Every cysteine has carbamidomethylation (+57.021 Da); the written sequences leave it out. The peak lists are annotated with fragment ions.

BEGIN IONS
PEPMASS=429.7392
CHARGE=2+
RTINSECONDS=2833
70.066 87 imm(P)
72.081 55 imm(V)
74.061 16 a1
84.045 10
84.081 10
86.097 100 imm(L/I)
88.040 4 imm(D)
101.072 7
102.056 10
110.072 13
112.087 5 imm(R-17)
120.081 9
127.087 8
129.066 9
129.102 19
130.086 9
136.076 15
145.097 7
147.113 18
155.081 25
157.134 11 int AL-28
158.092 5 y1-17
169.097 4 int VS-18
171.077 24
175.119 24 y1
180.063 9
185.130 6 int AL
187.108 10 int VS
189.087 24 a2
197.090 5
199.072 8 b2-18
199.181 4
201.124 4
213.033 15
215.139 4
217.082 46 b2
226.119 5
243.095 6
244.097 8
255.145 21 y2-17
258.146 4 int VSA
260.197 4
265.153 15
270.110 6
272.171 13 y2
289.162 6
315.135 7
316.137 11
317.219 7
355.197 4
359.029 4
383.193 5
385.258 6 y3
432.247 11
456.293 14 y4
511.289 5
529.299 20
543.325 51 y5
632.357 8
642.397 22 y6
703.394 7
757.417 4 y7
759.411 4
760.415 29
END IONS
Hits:
- TDVSALPR [0.99]
Chemical formula: C36H63N11O13
Monoisotopic mass: 857.4607 Da
Matched intensity: 57%
Bonds covered: 7 of 7
Taxon: Caenorhabditis elegans
Residues the ladder does not order: none

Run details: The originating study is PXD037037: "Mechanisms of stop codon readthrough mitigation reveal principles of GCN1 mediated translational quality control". Organisms in this study: Caenorhabditis elegans and Homo sapiens. The protease used was trypsin. Instrument: Q Exactive HF (fragmentation by HCD).